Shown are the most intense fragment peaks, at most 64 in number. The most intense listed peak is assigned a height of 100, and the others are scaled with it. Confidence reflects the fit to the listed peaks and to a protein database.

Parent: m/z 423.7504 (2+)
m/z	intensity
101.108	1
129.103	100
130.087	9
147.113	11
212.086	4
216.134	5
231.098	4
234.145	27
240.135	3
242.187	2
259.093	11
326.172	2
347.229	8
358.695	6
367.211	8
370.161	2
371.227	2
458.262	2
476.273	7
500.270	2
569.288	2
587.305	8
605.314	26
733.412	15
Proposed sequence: LKEEISK (0.90)
Modifications: none; Precursor mass error: +0.5 ppm; Order not fixed by the main ion series: none
Peak annotations:
ion	m/z
y1	147.113
y2	234.145
y3	347.229
y4	476.273
y5	605.314
y6	733.412
y6 2+	367.211
b2	242.187
b3	371.227
b4	500.270
y1-H2O	129.103
y1-NH3	130.087
y2-H2O	216.134
y4-H2O	458.262
y5-H2O	587.305
y6-NH3 2+	358.695
int EE-CO	231.098
int EE	259.093
immonium K	101.108

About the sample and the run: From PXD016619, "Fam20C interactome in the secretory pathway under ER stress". Sampled organism(s): Homo sapiens. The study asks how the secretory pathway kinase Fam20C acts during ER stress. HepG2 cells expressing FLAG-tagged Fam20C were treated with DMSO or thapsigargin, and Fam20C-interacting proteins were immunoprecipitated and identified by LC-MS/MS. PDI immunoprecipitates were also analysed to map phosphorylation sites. Sample details: strain: HepG2; material: cells; genotype: FLAG-tagged Fam20C overexpression; extract: anti-FLAG immunoprecipitation, in-gel digest. Peptides were produced with trypsin as the protease. MS2 spectra: HCD, acquired on Q Exactive.